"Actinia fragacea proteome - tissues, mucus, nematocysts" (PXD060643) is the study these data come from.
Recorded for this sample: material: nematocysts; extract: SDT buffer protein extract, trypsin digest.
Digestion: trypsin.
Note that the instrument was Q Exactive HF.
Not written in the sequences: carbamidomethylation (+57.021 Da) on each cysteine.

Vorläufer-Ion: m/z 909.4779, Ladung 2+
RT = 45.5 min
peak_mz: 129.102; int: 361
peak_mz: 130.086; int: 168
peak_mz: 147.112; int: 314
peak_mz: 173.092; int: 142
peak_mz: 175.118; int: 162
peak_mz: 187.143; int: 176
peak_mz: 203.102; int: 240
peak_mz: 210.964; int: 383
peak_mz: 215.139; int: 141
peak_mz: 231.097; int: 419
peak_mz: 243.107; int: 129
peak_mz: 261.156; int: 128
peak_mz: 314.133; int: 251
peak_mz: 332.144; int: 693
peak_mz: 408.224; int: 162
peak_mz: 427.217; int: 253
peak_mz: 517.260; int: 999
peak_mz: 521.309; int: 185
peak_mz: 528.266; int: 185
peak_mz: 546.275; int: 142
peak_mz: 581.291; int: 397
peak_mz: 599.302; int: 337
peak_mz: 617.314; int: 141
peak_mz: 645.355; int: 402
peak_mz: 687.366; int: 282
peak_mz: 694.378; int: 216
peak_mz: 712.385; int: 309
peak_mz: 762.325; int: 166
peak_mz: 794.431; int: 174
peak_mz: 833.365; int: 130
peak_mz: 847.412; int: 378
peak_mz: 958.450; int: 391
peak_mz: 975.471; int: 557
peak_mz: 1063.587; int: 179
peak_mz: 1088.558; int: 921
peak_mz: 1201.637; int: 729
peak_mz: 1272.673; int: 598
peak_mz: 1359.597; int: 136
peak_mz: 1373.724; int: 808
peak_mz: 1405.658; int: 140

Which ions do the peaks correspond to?
147.112 = y1, 517.260 = y5, 645.355 = y6, 847.412 = y8, 975.471 = y9, 1088.558 = y10, 1201.637 = y11, 1272.673 = y12, 1373.724 = y13, 687.366 = y13++, 794.431 = y15++, 231.097 = b2, 332.144 = b3, 546.275 = b5, 617.314 = b6, 129.102 = y1-H2O, 130.086 = y1-NH3, 958.450 = y9-NH3, 314.133 = b3-H2O, 427.217 = b4-H2O, 528.266 = b5-H2O, 599.302 = b6-H2O, 712.385 = b7-H2O, 203.102 = a2, 173.092 = int(TA), 187.143 = int(TI-CO), 215.139 = int(TI)

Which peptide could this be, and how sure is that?
TETITAILQSDKPGSEK
Probability: 0.99